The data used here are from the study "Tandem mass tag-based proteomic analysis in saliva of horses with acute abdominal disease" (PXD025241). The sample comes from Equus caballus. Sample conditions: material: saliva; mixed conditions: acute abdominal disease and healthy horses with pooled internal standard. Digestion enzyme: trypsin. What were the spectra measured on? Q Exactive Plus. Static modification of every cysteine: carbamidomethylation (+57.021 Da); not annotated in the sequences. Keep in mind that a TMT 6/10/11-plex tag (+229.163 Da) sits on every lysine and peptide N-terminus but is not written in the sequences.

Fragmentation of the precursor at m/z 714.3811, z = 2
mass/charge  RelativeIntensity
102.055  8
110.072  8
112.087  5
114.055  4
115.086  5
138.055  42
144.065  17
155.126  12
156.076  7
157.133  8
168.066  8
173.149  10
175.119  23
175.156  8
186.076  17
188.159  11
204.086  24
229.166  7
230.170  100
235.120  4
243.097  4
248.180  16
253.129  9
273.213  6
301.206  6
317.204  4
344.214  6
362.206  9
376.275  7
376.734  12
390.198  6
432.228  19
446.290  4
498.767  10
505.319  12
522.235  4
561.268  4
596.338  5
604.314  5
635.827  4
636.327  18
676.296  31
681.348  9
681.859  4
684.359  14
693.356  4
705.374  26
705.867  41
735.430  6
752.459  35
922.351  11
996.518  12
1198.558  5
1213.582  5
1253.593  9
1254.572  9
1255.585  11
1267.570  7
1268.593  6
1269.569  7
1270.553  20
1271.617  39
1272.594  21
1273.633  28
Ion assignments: y1 +R (175.119), y4 +GKY (752.459), y4++ (376.734), y6++ +ED (498.767), b1 +S (317.204), b2 +D (432.228), b3 +E (561.268), b4 +D (676.296), y4-NH3 (735.430), prec-H2O++ (705.374), prec-NH3++ (705.867), imm. E (102.055), imm. R-NH3 (112.087), intact tag (230.170)
Putative IDs: {"SDEDGKYR": "fairly high"}
Intensity explained: 38% | Cleavages seen: 5 of 7 | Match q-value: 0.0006 | Observed mass: 1426.748 Da